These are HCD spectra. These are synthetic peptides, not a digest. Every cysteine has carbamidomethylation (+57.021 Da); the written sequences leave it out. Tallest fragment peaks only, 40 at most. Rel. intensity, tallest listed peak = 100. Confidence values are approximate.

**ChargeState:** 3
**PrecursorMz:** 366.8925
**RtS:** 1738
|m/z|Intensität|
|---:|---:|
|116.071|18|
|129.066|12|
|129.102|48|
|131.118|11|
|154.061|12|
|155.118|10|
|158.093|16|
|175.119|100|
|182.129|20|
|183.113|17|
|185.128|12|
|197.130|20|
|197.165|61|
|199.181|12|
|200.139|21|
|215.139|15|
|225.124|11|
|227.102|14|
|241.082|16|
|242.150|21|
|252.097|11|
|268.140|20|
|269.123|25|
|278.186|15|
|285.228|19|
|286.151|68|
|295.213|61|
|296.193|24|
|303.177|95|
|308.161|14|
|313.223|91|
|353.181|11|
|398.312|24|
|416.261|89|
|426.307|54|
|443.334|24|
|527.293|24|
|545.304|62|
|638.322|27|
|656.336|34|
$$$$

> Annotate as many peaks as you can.
158.093 is y1-NH3; 175.119 is y1; 182.129 is b2-H2O; 183.113 is b2-NH3; 185.128 is int AL; 200.139 is b2; 242.150 is int LQ; 285.228 is a3; 286.151 is y2-NH3; 295.213 is b3-H2O; 296.193 is b3-NH3; 303.177 is y2; 313.223 is b3; 398.312 is a4; 416.261 is y3; 426.307 is b4; 527.293 is y4-H2O; 545.304 is y4; 656.336 is y5-NH3

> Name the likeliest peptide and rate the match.
KALLQELQR
How sure: almost certain, 99%